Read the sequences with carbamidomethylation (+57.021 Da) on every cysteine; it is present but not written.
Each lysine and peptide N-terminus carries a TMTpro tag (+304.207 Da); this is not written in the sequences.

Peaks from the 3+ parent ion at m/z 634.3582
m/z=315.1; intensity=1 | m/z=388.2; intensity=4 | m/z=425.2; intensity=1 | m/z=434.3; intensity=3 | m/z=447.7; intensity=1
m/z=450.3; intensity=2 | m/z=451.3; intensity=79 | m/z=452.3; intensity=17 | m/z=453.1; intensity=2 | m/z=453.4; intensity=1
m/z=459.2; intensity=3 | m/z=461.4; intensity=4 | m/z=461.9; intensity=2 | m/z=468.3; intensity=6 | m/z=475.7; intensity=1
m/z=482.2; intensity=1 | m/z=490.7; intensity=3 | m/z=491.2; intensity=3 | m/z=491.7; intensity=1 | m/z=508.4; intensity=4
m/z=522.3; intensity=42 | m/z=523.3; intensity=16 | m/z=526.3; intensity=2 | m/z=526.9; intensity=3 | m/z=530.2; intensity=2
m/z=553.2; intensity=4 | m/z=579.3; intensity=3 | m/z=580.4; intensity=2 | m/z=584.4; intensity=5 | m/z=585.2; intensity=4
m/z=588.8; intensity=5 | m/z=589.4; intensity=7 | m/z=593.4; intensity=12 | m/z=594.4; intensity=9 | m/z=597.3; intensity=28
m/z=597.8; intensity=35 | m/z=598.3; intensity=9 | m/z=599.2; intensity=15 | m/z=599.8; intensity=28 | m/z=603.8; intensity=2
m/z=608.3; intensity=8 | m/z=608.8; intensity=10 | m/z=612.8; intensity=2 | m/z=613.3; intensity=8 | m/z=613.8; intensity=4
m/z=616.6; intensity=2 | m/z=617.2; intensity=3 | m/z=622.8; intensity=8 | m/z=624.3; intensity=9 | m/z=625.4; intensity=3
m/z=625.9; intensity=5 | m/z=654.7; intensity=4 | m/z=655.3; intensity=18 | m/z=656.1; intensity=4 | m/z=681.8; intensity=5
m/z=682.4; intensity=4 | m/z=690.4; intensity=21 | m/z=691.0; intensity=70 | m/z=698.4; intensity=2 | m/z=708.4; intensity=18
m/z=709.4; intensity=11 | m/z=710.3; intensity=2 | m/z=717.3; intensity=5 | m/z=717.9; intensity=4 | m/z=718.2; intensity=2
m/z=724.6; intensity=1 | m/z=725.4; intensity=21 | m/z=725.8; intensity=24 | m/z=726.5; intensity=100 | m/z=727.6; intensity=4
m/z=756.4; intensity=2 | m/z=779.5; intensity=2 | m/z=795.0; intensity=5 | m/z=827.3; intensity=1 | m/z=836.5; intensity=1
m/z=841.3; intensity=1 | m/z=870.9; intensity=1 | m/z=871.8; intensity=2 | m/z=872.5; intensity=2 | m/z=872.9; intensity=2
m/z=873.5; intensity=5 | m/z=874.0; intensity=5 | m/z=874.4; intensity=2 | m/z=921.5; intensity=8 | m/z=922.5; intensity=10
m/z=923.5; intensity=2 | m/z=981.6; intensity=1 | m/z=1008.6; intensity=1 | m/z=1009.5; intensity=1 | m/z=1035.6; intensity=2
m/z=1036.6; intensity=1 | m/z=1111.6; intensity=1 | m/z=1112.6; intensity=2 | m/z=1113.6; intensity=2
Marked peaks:
- y1, 451.3
- y2, 522.3
- y3, 593.4
- y4, 708.4
- y7++, 490.7
- b1, 468.3
- b3, 624.3
- b4, 725.4
- b6, 921.5
- b6++, 461.4
- b9++, 597.3
- b10++, 655.3
- b12++, 725.8
- y1-NH3, 434.3
- b11++ or y4-H2O, 690.4
- y1 M+1, 452.3
- y2 M+1, 523.3
- b3 M+1, 625.4
- y4 M+1, 709.4
Matches:
1) YGVTPVSNADAAK	0.99
Modifications: only the fixed ones | Elemental formula: C72[13C]14H139N17[15N]4O26 | Precursor error: -1.2 ppm | Explained intensity: 42% | Bond coverage: 8 of 12 | From protein: Pyrroline-5-carboxylate reductase (proC, A0A291QCV9) | Measured neutral mass: 1900.053 Da

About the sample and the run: The sample was sourced from Streptomyces formicae. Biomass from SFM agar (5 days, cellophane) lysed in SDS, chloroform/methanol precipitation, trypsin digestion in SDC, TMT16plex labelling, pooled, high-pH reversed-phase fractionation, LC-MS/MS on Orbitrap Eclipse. The proteins had been digested by trypsin. Acquisition details: instrument Orbitrap Eclipse, fragmentation CID. Fragment m/z values are accurate only to about 0.5.